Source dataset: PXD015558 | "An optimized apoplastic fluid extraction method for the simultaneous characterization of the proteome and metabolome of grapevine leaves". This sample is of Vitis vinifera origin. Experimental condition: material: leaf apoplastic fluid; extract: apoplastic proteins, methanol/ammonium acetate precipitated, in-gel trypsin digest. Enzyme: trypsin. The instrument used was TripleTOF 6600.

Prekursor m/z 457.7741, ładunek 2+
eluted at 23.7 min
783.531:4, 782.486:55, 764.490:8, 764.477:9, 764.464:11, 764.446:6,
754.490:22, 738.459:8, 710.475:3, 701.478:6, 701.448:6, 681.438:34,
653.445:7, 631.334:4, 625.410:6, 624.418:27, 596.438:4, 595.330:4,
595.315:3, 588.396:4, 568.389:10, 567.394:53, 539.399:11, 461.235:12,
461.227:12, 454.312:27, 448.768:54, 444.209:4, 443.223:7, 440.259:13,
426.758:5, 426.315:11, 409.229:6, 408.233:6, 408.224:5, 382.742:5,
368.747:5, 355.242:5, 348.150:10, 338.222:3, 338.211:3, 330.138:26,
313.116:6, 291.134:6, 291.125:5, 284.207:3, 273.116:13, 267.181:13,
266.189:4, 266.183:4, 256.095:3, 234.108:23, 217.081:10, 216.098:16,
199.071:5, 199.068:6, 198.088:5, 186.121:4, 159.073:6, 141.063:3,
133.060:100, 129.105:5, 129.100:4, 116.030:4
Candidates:
  (ac)-LKAVLGGTN, 80%
Ions assigned: {"y(1)": 133.060, "y(2)": 234.108, "y(3)": 291.134, "y(4)": 348.150, "y(5)": 461.235, "y(7)": 631.334, "b(2)": 284.207, "b(3)": 355.242, "b(4)": 454.312, "b(5)": 567.394, "b(6)": 624.418, "b(7)": 681.438, "b(8)": 782.486, "y(1)-NH3": 116.030, "y(2)-H2O": 216.098, "y(2)-NH3": 217.081, "y(3)-H2O": 273.116, "y(4)-H2O": 330.138, "y(5)-H2O": 443.223, "y(5)-NH3": 444.209, "b(2)-H2O": 266.189, "b(2)-NH3": 267.181, "b(3)-NH3": 338.211, "b(8)-H2O": 764.464, "b(8)-H2O^2": 382.742, "a(4)": 426.315, "a(5)": 539.399, "a(7)": 653.445, "a(8)": 754.490, "p-H2O^2": 448.768, "b(5) M+1": 568.389}